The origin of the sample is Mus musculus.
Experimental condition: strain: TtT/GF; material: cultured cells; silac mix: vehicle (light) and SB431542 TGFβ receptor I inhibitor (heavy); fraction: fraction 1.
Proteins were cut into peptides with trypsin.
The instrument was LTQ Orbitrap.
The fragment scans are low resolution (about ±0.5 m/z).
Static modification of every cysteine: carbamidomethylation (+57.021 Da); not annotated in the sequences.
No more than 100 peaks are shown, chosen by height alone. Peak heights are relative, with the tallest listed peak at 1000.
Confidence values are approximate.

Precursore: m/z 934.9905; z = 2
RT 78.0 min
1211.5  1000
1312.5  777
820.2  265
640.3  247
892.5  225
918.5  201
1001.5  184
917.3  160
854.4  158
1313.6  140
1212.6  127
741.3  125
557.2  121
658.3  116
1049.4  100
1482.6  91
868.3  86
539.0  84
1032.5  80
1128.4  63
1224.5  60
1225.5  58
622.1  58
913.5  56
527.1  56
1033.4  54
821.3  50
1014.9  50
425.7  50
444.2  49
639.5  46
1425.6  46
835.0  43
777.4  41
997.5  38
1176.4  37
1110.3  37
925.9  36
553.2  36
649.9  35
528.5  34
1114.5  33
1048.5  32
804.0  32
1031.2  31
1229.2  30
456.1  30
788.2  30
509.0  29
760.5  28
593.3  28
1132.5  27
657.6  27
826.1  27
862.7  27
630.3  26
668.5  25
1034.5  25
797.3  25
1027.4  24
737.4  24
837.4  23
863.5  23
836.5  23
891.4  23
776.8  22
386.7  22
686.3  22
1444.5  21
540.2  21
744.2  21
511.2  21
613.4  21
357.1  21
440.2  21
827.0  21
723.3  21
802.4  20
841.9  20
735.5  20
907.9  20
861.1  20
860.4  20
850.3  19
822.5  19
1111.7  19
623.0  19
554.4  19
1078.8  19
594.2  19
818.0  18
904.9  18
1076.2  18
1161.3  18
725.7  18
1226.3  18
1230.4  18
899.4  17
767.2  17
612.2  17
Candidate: LSDAGITPLFLTSQEDR(+6) [99%]
Mods: a heavy SILAC label on R17
Elemental formula: C75[13C]6H131N21O29
Monoisotopic mass: 1867.9623 Da
Protein match: Collagen alpha-3(VI) chain (Col6a3, E9PWQ3)
Protein's organism: Mus musculus
Annotated peaks:
553.2: y4
741.3: y6
854.4: y7
1001.5: y8
1114.5: y9
1211.5: y10
1312.5: y11
1425.6: y12
1482.6: y13
444.2: b5
557.2: b6
658.3: b7
868.3: b9
723.3: y6-H2O
539.0: b6-H2O
737.4: b8-H2O
997.5: b10-H2O
630.3: a7
640.3: y5 or b7-H2O
1212.6: y10 M+1
1313.6: y11 M+1